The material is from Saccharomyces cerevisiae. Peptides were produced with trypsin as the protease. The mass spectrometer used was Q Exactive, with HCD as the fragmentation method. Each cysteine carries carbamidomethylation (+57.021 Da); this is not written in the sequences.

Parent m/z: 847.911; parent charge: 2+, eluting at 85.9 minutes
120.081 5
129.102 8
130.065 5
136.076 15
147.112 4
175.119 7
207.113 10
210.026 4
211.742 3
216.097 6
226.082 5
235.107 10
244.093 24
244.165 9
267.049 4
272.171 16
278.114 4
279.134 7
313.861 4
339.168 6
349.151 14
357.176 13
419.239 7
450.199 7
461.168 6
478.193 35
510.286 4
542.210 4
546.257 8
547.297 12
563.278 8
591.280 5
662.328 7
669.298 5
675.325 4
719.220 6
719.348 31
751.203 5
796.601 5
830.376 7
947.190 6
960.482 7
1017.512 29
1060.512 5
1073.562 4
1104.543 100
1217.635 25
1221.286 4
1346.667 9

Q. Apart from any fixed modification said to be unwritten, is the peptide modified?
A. No reportable modification.

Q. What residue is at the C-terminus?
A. It is arginine (R).

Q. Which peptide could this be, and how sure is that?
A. AYNEISGLQGDQFPR
Match confidence: confident

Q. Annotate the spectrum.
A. y_1 = 175.119, y_2 = 272.171, y_3 = 419.239, y_4 = 547.297, y_5 = 662.328, y_6 = 719.348, y_8 = 960.482, y_9 = 1017.512, y_10 = 1104.543, y_11 = 1217.635, y_12 = 1346.667, b_2 = 235.107, b_3 = 349.151, b_4 = 478.193, b_5 = 591.280, y_7-NH3 = 830.376, b_4-NH3 = 461.168, a_2 = 207.113, a_4 = 450.199, internal-NE-CO = 216.097, internal-NE-H2O = 226.082, internal-NE = 244.093, internal-YN = 278.114, internal-NEI-H2O = 339.168, internal-NEI = 357.176, F immonium = 120.081, Y immonium = 136.076

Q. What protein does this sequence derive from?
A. 56 kDa U1 small nuclear ribonucleoprotein component (SNU56, Q03782), residues 290 to 304.

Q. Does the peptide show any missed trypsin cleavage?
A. Count: 0.

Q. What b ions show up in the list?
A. b2, b3, b4 and b5.